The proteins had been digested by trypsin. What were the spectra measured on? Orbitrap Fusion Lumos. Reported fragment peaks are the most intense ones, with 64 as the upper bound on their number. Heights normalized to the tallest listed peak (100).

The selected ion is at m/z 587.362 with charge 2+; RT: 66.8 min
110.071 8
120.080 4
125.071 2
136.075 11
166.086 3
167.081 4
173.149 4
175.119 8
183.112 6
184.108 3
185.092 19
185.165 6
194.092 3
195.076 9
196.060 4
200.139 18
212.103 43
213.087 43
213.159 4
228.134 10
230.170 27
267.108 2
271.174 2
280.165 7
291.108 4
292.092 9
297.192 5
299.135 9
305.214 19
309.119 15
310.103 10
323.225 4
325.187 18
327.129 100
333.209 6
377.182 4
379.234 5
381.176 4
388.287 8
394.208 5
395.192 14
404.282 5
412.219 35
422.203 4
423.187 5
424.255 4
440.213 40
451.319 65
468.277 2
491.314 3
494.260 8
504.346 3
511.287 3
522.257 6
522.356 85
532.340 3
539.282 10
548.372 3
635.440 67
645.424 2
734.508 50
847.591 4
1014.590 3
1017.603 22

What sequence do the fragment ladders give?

Charge 2+ and m/z 587.362 put the neutral mass of the precursor at 1172.709 Da.

The y ions, taken from the C-terminus, build up from water plus a proton (19.018):
y1 451.319: +432.301 = K(+304.21)
y2 522.356: +71.037 = A
y3 635.440: +113.084 = L/I
y4 734.508: +99.068 = V
y5 847.591: +113.083 = L/I
From the last y ion up to MH+: 326.13 = a mass that would fit Y + Y

The b series goes from the N-terminus, and its starting value is a proton (1.007):
b2 213.087: +212.080 = a gap consistent with D + P
b3 327.129: +114.042 = N
b4 440.213: +113.084 = L/I
b5 539.282: +99.069 = V
From the end of the b ladder to the whole peptide (MH+, less water): 616.42 = an open gap

Putting the steps together: {212.080}NLVLAK(tmtpro). This is not a full sequence. I and L are not distinguished.

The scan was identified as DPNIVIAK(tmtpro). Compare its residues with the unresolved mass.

- DP: calculated 212.080, observed 212.080
Peptide mass: 1172.709 Da (calculated).

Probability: 0.99
Annotation:
  184.11 internal PN-CO
  185.09 a2
  185.17 internal IV-CO
  195.08 b2-H2O
  200.14 internal NI-CO
  212.10 internal PN
  213.09 b2
  213.16 internal IV
  228.13 internal NI
  299.14 a3
  305.21 intact tag
  309.12 b3-H2O
  310.10 b3-NH3
  325.19 internal PNI
  327.13 b3
  412.22 a4
  422.20 b4-H2O
  423.19 b4-NH3
  424.26 internal PNIV
  440.21 b4
  451.32 y1
  504.35 y2-H2O
  511.29 a5
  522.26 b5-NH3
  522.36 y2
  539.28 b5
  635.44 y3
  734.51 y4
  847.59 y5